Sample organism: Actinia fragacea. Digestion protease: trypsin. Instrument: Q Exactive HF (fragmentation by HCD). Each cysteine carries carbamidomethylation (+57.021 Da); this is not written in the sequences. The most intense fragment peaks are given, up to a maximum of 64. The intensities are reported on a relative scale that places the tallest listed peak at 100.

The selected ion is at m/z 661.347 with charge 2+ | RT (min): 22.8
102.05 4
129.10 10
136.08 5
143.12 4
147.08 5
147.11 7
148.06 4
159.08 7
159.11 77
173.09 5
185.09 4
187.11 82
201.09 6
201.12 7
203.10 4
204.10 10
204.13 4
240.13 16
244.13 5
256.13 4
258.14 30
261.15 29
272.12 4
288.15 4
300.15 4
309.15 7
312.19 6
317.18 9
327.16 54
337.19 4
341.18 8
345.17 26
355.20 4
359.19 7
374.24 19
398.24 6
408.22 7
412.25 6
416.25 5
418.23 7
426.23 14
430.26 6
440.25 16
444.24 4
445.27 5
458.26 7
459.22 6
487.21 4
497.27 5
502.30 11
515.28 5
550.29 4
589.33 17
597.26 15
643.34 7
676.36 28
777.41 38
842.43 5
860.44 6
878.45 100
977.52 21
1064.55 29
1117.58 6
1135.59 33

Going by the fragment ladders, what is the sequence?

From precursor m/z 661.347 and charge 2+, the neutral mass comes to 1320.679 Da.

y series, reading in from the C-terminus, initial value water plus a proton (19.018):
y1 147.11: +128.09 = K
y2 204.13: +57.02 = G
y3 261.15: +57.02 = G
y4 374.24: +113.09 = L/I
y5 445.27: +71.03 = A
y6 502.30: +57.03 = G
y7 589.33: +87.03 = S
y8 676.36: +87.03 = S
y9 777.41: +101.05 = T
y10 878.45: +101.04 = T
y11 977.52: +99.07 = V
y12 1064.55: +87.03 = S
y13 1135.59: +71.04 = A
Step from the last y ion to MH+: 186.10 = maybe W, or S + V; order not shown

b series (read from the N-terminus; start 1.007, a proton):
b2 187.11: +186.10 = maybe S + V; order not shown
b3 258.14: +71.03 = A
b4 345.17: +87.03 = S
b5 444.24: +99.07 = V

What the steps support is <186.10>ASVTTSSGALGGK; they leave the rest open. L = Leu or Ile.

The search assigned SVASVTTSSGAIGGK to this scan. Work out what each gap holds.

The gap of 186.10 is SV, calculated 186.100.
Calculated mass 1320.689 Da; observed 1320.679 Da.

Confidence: 99%
Peak identities:
y1-H2O 129.10
y1 147.11
int AS 159.08
a2 159.11
int TT-H2O 185.09
b2 187.11
int VT 201.12
int TT 203.10
y2 204.13
b3-H2O 240.13
y3-NH3 244.13
b3 258.14
y3 261.15
int SVT 288.15
a4 317.18
b4-H2O 327.16
b4 345.17
int ASVT 359.19
y4 374.24
a5 416.25
b5-H2O 426.23
b5 444.24
y5 445.27
y6 502.30
y7 589.33
y8 676.36
y9 777.41
y10-H2O 860.44
y10 878.45
y11 977.52
y12 1064.55
y13-H2O 1117.58
y13 1135.59